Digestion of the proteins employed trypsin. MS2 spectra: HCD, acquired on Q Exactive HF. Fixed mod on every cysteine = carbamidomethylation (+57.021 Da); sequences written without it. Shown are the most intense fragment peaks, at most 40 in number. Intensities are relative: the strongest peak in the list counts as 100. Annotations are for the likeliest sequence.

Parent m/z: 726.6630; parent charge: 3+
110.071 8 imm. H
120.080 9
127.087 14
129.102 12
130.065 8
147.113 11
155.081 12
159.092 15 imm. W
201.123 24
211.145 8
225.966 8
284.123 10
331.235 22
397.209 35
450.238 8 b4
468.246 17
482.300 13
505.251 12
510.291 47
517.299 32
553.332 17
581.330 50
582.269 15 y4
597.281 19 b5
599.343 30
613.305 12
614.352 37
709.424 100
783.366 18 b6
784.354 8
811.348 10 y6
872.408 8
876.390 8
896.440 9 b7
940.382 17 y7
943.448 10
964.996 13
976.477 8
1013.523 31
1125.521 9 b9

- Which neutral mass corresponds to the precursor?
  2176.967 Da, calculated as (m/z − 1.00728) × 3.

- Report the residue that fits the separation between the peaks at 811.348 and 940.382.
  It works out to 129.034, which fits glutamate (E) (residue mass 129.043).

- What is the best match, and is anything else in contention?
  HQAIM(ox)WINDIENDPM(ox)YR
Conf.: confident

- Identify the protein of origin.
  UDP-glucose ceramide glucosyltransferase-like 1 (UGGT2, A0A2U9CBK9), residues 431 to 447 (shared; other genes: 1).